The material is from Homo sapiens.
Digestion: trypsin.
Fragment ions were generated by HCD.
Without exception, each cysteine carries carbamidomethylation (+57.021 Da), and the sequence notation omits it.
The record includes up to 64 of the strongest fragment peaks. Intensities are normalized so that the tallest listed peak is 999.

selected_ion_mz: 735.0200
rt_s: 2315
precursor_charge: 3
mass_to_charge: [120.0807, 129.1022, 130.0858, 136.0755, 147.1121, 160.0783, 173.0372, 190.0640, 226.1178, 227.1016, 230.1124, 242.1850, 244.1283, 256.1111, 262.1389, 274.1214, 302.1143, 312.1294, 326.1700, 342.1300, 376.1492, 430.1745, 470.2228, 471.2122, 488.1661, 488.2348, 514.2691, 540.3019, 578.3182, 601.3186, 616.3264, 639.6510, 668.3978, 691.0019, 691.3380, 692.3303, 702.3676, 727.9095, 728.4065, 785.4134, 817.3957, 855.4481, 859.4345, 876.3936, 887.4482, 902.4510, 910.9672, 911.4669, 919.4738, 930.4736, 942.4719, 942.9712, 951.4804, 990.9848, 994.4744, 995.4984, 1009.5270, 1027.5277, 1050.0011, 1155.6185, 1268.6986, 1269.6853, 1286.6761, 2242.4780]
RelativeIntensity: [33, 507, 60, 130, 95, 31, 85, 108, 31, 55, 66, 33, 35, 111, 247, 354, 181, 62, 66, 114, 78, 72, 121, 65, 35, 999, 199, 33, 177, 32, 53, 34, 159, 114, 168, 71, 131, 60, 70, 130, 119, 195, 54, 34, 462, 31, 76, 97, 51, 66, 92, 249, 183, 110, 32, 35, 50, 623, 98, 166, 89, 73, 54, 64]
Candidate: (+43.01)-NCQGMDSVIKPLDTIPEDK
Confidence in the match: 99%
Could also be: none in contention
Chemical formula: C91H151N25O34S2; Monoisotopic mass: 2202.0297 Da; Explained intensity: 52%; From protein: Cyclin-dependent kinase 14 (CDK14, O94921); Taxon: Homo sapiens; Measured neutral mass: 2202.038 Da; Residues whose order the peaks leave open: N1-M5, S7-V8, P16-E17
Explained peaks:
m/z 488.2348: y4
m/z 1027.5277: y9
m/z 129.1022: y1-18
m/z 262.1389: y2
m/z 514.2691: y9^2
m/z 578.3182: y10^2
m/z 1155.6185: y10
m/z 702.3676: y6
m/z 785.4134: y14^2
m/z 470.2228: y4-18
m/z 817.3957: y7
m/z 342.1300: int(PED)
m/z 147.1121: y1
m/z 1268.6986: y11
m/z 728.4065: y13^2 iso1
m/z 930.4736: y8
m/z 326.1700: int(PLD)
m/z 471.2122: y4-17
m/z 727.9095: y13^2
m/z 130.0858: y1-17
m/z 227.1016: int(PE)
m/z 1009.5270: y9-18
m/z 244.1283: y2-18
m/z 540.3019: int(PLDTI)
m/z 242.1850: int(IK)
m/z 601.3186: y5